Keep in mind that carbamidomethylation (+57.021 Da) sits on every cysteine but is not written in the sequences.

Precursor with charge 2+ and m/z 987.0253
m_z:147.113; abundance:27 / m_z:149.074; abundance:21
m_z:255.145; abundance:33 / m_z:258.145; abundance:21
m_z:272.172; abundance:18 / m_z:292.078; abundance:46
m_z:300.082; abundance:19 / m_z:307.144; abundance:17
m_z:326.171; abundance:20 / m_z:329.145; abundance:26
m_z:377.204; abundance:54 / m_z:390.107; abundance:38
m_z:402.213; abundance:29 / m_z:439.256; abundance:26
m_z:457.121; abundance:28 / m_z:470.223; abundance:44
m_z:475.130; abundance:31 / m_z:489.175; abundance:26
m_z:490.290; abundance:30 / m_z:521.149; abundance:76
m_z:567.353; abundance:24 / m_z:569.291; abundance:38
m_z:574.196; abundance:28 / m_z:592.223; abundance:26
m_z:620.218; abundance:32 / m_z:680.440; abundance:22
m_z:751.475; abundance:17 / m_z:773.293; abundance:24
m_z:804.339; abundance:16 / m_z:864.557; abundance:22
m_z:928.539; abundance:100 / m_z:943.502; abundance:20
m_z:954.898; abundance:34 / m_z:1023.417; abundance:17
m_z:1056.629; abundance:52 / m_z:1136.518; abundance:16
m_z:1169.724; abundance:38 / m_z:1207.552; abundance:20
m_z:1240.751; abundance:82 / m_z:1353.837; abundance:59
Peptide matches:
* MCNDVIALKPDLIITEK (99%)
Mods: only the fixed ones; Formula: C86H149N21O27S2; Precursor error: -0.6 ppm; Share of listed intensity explained: 60%; Backbone bonds with an ion: 10 of 16; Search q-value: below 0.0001
Peak assignments:
147.113: y1+
377.204: y3+
490.290: y4+
928.539: y8+
1056.629: y9+
1169.724: y10+
1240.751: y11+
1353.837: y12+
292.078: b2+
521.149: b4+
620.218: b5+
804.339: b7+
258.145: y2-H2O+
592.223: a5+
326.171: internal-PDL
329.145: internal-NDV
390.107: internal-CND
439.256: internal-PDLI
489.175: internal-CNDV

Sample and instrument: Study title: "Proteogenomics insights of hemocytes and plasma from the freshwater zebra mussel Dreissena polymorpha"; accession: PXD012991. Material from Dreissena polymorpha was analysed. Protein cleavage by trypsin. Acquired on Q Exactive.